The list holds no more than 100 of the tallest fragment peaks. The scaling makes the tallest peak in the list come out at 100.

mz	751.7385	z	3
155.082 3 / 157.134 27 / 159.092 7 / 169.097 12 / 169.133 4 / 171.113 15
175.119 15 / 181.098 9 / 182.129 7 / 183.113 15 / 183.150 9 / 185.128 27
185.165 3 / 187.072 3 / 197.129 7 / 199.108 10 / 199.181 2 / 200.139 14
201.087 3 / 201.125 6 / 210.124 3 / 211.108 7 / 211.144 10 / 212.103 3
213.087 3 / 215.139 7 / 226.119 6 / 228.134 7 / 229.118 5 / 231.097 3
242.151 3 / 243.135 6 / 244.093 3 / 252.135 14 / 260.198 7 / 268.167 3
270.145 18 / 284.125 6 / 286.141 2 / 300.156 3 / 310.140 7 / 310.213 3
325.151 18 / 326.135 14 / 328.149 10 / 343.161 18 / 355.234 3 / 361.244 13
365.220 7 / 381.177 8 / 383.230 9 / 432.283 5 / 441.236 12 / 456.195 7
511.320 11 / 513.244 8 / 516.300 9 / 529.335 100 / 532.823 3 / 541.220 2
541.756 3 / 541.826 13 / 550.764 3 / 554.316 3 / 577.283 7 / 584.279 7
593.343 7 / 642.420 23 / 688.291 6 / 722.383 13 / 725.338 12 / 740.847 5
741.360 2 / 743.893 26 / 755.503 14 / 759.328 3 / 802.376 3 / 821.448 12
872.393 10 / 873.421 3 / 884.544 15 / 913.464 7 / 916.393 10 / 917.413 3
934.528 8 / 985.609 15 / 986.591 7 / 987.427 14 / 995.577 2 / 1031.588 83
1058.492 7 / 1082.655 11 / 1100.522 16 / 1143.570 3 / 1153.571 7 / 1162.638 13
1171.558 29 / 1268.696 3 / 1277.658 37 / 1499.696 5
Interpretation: LASC(cam)GVHFLDAPTELIPATLK
How sure: firm
Formula: C102H165N25O30S | Precursor mass error: +2.7 ppm | Share of listed intensity explained: 41% | Cleavages seen: 12 of 20 | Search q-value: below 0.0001 | From protein: Putrescine-binding periplasmic protein (potF, Q5LMU3) | Taxon: Ruegeria pomeroyi | Measured neutral mass: 2252.194 Da | Order taken from the database: L1-A2, S3-H7, F8-L9, P12-T13, L20-K21
Assignments:
ion	m/z
y(5)	529.335
b(11)	1171.558
a(2)	157.134
b(2)	185.128
y(6)	642.420
int. APT	270.145
b(10)	1100.522
y(8)	884.544
y(7)	755.503
int. APT-H2O	252.135
y(3)	361.244
y(10)^2	541.826
int. PTEL	441.236
b(7)	725.338
y(5)-H2O	511.320
y(10)	1082.655
int. PTE	328.149
int. IPAT	383.230
int. HFLD	513.244
int. PTE-H2O	310.140
y(2)	260.198
b(11)-H2O^2	577.283
int. DAP	284.125
b(14)-H2O^2	740.847
y(4)	432.283
y(10)-H2O^2	532.823
b(10)^2	550.764
y(12)	1268.696
b(10)-H2O^2	541.756
int. PTELI	554.316
int. LDA	300.156

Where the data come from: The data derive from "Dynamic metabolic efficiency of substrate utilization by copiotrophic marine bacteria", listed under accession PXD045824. Species listed for the study: Alteromonas macleodii and Ruegeria pomeroyi DSS-3. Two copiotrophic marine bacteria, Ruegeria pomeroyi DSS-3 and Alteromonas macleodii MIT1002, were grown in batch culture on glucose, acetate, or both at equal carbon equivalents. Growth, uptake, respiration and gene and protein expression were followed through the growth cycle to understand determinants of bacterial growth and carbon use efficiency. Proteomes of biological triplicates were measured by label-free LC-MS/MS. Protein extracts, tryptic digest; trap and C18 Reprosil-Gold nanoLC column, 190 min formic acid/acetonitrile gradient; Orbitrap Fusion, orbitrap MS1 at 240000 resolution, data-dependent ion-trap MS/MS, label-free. Enzymatic digestion was performed using trypsin. Spectra from Orbitrap Fusion.